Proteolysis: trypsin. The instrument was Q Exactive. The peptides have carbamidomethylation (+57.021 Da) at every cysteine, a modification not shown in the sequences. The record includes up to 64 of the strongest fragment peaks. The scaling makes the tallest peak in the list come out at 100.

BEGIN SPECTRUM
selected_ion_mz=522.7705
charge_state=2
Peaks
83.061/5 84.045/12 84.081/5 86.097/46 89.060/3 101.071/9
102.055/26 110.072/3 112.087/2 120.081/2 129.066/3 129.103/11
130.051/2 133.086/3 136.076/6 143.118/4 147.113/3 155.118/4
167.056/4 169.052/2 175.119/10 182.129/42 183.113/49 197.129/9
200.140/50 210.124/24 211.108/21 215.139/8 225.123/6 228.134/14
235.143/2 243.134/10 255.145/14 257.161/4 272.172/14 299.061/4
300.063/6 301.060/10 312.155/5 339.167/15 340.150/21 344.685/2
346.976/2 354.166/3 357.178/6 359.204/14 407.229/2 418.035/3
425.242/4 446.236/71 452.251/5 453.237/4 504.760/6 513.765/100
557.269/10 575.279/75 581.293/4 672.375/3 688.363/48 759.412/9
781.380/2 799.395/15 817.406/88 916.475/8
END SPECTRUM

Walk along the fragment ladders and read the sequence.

The precursor ion at m/z 522.7705 carries charge 2+, so its neutral mass is 1043.526 Da.

y ladder, starting at 19.018 for water plus a proton, read from the C-terminus:
y1 175.119: +156.101 = R
y2 272.172: +97.053 = P
y3 359.204: +87.032 = S
y4 446.236: +87.032 = S
y5 575.279: +129.043 = E
y6 688.363: +113.084 = L/I
y7 817.406: +129.043 = E
y8 916.475: +99.069 = V
From the final y ion to the whole peptide (MH+): 128.06 = Q

Starting from a proton (1.007), the b series reads from the N-terminus:
b2 228.134: +227.127 = a gap that fits A + R, or L/I + N, or Q + V (order open)
b3 357.178: +129.044 = E

The peptide matched here is QVELESSPR; its mass is calculated as 1043.525 Da. Note that the steps do not separate L from I.

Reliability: firm
Interpreted peaks: 513.77 -> precursor-H2O 2+; 817.41 -> y7; 575.28 -> y5; 446.24 -> y4; 200.14 -> a2; 688.36 -> y6; 86.10 -> imm(L/I); 102.06 -> imm(E); 210.12 -> b2-H2O; 211.11 -> b2-NH3; 340.15 -> b3-NH3; 339.17 -> b3-H2O; 799.40 -> y7-H2O; 272.17 -> y2; 228.13 -> b2; 255.15 -> y2-NH3; 359.20 -> y3; 84.05 -> imm(E-H2O); 557.27 -> y5-H2O; 243.13 -> int. EL; 175.12 -> y1; 101.07 -> a1; 916.48 -> y8; 215.14 -> int. EL-CO; 225.12 -> int. EL-H2O; 357.18 -> b3; 452.25 -> b4-H2O; 453.24 -> b4-NH3; 581.29 -> b5-H2O; 344.69 -> y6 2+; 112.09 -> imm(R-NH3)